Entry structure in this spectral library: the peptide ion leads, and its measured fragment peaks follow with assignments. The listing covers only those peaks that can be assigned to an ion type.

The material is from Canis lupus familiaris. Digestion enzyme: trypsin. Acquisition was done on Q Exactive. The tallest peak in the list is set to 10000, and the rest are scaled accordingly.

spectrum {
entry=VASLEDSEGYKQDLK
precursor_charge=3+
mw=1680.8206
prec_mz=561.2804
Peak m/z,Rel. Int.,Ion
129.102,4358,y_1-H2O
130.086,2156,y_1-NH3
136.075,1488,immonium Y
143.118,6323,a_2
147.113,3867,y_1
171.112,4634,b_2
173.128,10000,int. SL-CO
201.123,4048,int. SL
215.138,1675,int. LE-CO
243.133,1124,int. LE
258.145,1134,b_3
260.196,6743,y_2
485.274,1085,y_4-H2O
486.260,1014,y_4-NH3
503.282,1760,y_4
534.267,1022,y_9(2+)
591.788,1498,y_10(2+)
631.378,1952,y_5
656.305,2222,y_11(2+)
712.842,1080,y_12(2+)
756.363,1687,y_13(2+)
756.865,1790,y_13(2+) iso1
791.879,1188,y_14(2+)
794.439,1049,y_6
851.461,3713,y_7
980.507,1238,y_8
1067.534,2729,y_9
1182.558,3025,y_10
1311.601,2637,y_11
}
How sure: almost certain, 99%

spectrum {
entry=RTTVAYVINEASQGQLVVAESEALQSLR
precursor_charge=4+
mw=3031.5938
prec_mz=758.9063
Peak m/z,Rel. Int.,Ion
228.134,1460,int. IN
242.149,3892,int. QL
244.092,1736,int. NE
357.178,1311,int. INE
375.233,2117,y_3
503.293,2139,y_4
529.307,2661,b_5
574.307,1852,b_10(2+)
616.374,2930,y_5
687.411,3533,y_6
692.371,6963,b_6
774.424,3574,b_7-NH3
791.440,10000,b_7
876.531,1619,a_8
885.469,1929,y_8-H2O
903.492,6353,y_8
904.515,6597,b_8
1018.569,1277,b_9
1032.526,3545,y_9
1103.567,6182,y_10
1147.610,1342,b_10
1200.651,1300,b_11-H2O
1202.634,5566,y_11
1301.721,2471,y_12
}
How sure: almost certain, 99%

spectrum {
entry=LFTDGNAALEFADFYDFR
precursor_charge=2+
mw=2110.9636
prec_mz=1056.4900
Peak m/z,Rel. Int.,Ion
175.119,1234,y_1
217.081,519,int. TD
233.164,2800,a_2
243.108,492,int. GNA
249.123,527,int. FT
261.159,1527,b_2
287.098,526,int. DGN
305.160,525,y_2-NH3
322.187,10000,y_2
358.135,527,int. DGNA
437.214,729,y_3
600.277,845,y_4
631.273,652,b_6-NH3
702.308,470,b_7-NH3
719.338,561,b_7
747.345,5044,y_5
772.358,421,b_8-H2O
773.350,466,b_8-NH3
862.371,1248,y_6
933.408,1798,y_7
1080.476,3752,y_8
1191.519,658,y_9-H2O
1209.519,3987,y_9
1322.603,4539,y_10
1393.641,4590,y_11
1464.679,2137,y_12
1578.728,656,y_13
1635.747,1296,y_14
1750.762,783,y_15
1851.818,710,y_16
}
How sure: almost certain, 99%